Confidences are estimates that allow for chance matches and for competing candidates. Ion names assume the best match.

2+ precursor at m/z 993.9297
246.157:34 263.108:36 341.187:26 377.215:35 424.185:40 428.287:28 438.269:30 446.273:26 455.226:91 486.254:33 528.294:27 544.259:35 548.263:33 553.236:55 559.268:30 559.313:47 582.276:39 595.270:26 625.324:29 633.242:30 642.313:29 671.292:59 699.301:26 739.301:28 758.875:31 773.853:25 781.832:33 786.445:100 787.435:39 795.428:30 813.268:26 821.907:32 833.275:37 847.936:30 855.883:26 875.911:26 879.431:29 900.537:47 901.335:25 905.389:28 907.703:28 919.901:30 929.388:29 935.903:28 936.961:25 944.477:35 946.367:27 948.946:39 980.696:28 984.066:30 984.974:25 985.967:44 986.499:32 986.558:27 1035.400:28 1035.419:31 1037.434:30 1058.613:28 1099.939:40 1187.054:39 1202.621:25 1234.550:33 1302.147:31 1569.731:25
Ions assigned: {"y2 +AR": 246.157, "y8": 1035.419, "y10 +AK": 1234.550, "y14^2+": 855.883, "b3 +(fo)-FTF": 424.185, "b4 +E": 553.236}
Possible peptides: {"(fo)-FTFEEAAKEC(pam)ENQDAR": "outside chance"}
Observed mass: 1985.845 Da

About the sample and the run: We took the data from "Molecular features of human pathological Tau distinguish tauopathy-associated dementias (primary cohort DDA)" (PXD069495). Taxonomy: Homo sapiens. The sample: material: cerebral cortex; clinical group: Alzheimer disease; extract: sarkosyl-insoluble fraction. Proteins were subjected to digestion with trypsin. Source instrument: timsTOF Pro.